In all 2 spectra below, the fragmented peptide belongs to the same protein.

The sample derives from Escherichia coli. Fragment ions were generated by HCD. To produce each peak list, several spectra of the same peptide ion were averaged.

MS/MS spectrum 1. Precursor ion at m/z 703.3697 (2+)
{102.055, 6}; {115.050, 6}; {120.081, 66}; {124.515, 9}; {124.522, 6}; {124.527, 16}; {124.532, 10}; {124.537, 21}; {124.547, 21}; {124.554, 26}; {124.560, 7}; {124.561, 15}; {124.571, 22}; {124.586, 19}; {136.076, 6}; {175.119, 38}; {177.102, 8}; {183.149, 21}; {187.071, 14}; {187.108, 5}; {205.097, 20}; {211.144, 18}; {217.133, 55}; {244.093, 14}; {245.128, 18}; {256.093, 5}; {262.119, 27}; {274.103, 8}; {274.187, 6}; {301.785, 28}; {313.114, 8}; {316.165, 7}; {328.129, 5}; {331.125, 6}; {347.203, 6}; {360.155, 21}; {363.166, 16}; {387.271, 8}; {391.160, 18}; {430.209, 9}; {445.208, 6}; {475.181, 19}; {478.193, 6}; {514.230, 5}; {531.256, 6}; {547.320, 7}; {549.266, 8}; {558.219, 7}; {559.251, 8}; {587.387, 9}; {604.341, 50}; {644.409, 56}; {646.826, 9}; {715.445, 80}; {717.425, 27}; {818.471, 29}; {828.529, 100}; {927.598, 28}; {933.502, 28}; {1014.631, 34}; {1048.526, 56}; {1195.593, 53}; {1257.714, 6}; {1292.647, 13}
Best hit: IPFDDTLGSLTAR
Match probability: 0.99
Ion assignments:
immonium F: 120.081
y_1: 175.119
a_2: 183.149
b_2: 211.144
y_3: 347.203
int(PFD): 360.155
int(PFDD): 475.181
y_5: 547.320
y_6: 604.341
y_12(2+): 646.826
y_7: 717.425
y_8: 818.471
y_9: 933.502
y_10: 1048.526
y_11: 1195.593
y_12: 1292.647

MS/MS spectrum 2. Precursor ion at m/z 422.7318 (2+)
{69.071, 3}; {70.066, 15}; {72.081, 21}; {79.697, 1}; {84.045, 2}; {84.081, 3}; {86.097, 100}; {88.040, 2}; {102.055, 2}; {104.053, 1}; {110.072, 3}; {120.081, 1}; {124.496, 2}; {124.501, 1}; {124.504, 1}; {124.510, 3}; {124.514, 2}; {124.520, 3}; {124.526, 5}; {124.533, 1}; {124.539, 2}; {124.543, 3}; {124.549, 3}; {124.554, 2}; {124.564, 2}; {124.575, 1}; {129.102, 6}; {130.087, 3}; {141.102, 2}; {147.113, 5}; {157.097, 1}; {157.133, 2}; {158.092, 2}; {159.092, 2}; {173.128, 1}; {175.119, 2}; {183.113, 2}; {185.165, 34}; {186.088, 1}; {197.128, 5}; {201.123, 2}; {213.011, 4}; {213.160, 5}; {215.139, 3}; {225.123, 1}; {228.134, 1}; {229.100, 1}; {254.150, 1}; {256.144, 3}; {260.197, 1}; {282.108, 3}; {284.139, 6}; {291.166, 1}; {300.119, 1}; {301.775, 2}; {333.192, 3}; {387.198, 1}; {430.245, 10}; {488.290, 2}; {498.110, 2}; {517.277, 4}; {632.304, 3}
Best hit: IVDSPWK
Match probability: 0.99
Ion assignments:
immonium P: 70.066
immonium V: 72.081
immonium K-17: 84.081
immonium L/I: 86.097
immonium D: 88.040
y_1-18: 129.102
y_1-17: 130.087
y_1: 147.113
immonium W: 159.092
a_2: 185.165
b_2: 213.160
int(PW-28): 256.144
int(DSP-18): 282.108
int(PW): 284.139
int(DSP): 300.119
y_2: 333.192
y_3: 430.245
y_4: 517.277
y_5: 632.304

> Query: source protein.
Putative beta-xylosidase (yagH, P77713).

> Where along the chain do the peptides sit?
IVDSPWK (93-99), IPFDDTLGSLTAR (349-361).

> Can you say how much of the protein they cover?
Residues covered: 20; residues in the protein: 536; coverage: 4%.